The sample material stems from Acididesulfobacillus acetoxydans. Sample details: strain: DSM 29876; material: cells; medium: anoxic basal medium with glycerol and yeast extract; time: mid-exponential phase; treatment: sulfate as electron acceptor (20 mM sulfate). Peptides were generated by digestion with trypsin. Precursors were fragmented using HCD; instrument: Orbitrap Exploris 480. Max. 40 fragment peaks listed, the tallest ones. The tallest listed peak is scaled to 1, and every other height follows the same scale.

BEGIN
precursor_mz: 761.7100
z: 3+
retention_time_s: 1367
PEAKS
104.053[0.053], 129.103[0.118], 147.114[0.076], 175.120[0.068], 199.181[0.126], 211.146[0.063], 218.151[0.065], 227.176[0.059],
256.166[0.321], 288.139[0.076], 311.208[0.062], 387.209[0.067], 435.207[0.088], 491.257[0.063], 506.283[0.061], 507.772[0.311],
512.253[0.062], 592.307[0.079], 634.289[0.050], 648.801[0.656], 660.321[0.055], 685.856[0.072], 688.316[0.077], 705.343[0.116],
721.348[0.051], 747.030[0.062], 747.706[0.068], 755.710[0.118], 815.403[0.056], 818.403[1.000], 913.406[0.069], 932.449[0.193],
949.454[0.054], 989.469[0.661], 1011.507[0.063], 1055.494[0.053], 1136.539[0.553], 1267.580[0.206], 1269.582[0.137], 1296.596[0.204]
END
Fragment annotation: 175.12 = y1, 815.40 = y6, 507.77 = y8^2, 685.86 = y11^2, 949.45 = y16^2, 913.41 = b10, 1269.58 = b13, 435.21 = y7-NH3^2, 1136.54 = b12-H2O, 755.71 = parent-H2O^3
Call: TGGAVATAFDQIDKAPEERER, carrying a sodium ion in place of a proton (+21.982 Da) at an undetermined site
Match probability: 40%
Close rivals: none